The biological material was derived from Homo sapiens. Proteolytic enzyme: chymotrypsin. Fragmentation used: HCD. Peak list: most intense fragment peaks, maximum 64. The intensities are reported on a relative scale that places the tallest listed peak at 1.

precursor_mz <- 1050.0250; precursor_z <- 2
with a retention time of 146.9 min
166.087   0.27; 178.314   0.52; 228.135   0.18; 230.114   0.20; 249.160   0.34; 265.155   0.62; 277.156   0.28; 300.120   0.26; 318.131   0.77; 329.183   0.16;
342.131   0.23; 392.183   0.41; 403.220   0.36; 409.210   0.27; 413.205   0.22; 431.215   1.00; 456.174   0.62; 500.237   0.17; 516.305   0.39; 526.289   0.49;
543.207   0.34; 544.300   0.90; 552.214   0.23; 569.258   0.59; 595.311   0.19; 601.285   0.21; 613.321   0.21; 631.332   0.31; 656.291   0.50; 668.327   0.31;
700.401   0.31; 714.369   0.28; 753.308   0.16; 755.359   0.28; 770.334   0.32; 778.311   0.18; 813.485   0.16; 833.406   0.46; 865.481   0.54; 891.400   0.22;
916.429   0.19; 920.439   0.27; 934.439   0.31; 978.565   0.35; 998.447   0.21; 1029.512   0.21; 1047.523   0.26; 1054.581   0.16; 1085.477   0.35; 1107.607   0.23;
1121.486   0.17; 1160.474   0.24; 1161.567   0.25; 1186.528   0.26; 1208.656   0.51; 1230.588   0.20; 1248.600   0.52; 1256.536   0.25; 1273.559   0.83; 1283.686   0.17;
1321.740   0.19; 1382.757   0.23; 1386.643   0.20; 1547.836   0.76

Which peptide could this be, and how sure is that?
YLDC[+57.0215]PELTEIGSKVTQVF 99%

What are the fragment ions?
m/z 166.087: y1
m/z 249.160: a2
m/z 265.155: y2
m/z 277.156: b2
m/z 329.183: internal VTQ
m/z 392.183: b3
m/z 552.214: b4
m/z 778.311: b6
m/z 865.481: y8
m/z 891.400: b7
m/z 978.565: y9
m/z 1107.607: y10
m/z 1121.486: b9
m/z 1208.656: y11
m/z 1321.740: y12
m/z 1547.836: y14

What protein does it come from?
Protocadherin Fat 4 (FAT4, Q6V0I7), residues 2878 to 2895.

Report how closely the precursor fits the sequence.
From the calculated m/z, 1050.0219, an error of +2.9 ppm follows.

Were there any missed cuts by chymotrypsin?
3 skipped, after Y1, L2 and L7.

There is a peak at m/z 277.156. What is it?
That's b2 at m/z 277.156, in other words the first 2 residues (YL), charge 1+.